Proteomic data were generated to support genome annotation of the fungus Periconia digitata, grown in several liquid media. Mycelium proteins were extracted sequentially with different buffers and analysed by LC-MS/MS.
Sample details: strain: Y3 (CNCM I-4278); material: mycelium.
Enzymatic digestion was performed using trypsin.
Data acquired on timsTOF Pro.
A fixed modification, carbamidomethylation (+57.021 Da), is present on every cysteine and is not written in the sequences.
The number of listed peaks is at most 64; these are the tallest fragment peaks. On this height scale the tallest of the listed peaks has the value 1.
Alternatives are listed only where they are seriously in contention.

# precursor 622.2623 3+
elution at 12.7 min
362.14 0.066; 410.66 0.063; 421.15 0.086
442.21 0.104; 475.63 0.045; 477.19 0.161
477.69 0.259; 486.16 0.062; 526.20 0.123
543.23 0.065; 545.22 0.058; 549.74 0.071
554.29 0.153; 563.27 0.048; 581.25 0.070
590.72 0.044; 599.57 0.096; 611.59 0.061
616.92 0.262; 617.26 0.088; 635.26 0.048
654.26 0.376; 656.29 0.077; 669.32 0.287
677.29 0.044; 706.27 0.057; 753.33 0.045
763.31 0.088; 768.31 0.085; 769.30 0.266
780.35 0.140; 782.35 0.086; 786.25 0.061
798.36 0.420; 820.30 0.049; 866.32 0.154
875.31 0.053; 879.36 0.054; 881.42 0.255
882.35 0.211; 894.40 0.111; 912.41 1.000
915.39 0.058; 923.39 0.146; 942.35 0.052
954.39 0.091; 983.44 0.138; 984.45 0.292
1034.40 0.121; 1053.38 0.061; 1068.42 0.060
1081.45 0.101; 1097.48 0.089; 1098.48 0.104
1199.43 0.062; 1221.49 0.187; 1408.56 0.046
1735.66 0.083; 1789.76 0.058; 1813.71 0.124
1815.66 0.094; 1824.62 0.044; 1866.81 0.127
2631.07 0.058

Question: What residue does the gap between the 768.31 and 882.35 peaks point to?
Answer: The residue matching the gap of 114.04 is asparagine (N), residue mass 114.04.

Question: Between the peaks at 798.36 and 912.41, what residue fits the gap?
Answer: Difference 114.05, in line with asparagine (N) (residue mass 114.04).

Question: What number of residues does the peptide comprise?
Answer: Peptide length = 15 residues.

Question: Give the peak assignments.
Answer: 554.29: y4, 669.32: y5 +D, 798.36: y6 +E, 912.41: y7 +N, 983.44: y8 +A, 1097.48: y9 +N, 526.20: b4, 654.26: b5 +Q, 768.31: b6 +N, 882.35: b7 +N, 477.19: b8²⁺ +A, 780.35: y6-H2O, 894.40: y7-H2O, 1098.48: y9 isotope

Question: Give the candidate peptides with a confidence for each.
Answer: IHDCQNNANEDIYMK - 0.99